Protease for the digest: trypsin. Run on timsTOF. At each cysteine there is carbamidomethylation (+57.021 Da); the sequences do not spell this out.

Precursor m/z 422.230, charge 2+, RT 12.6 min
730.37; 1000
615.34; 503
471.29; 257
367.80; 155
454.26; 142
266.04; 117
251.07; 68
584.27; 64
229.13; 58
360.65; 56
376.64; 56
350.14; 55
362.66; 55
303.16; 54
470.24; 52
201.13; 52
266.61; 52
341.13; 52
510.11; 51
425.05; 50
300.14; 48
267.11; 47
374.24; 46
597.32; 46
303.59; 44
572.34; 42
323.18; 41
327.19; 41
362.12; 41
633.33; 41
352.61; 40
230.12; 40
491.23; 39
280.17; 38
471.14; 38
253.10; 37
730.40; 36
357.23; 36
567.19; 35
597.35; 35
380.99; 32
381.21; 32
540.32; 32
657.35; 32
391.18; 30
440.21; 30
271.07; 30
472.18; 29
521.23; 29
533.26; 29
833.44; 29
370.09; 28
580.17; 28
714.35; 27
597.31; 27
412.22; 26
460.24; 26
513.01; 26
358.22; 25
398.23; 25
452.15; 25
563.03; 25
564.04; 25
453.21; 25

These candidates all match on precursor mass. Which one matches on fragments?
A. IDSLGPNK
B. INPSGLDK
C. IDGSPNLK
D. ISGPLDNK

Option C, IDGSPNLK. Matched ions (b and y): 2 for A, 2 for B, 5 for C and 1 for D.

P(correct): 0.99
Peak assignments: [(374.24, "y3"), (471.29, "y4"), (615.34, "y6"), (730.37, "y7"), (584.27, "b6"), (454.26, "y4-NH3")]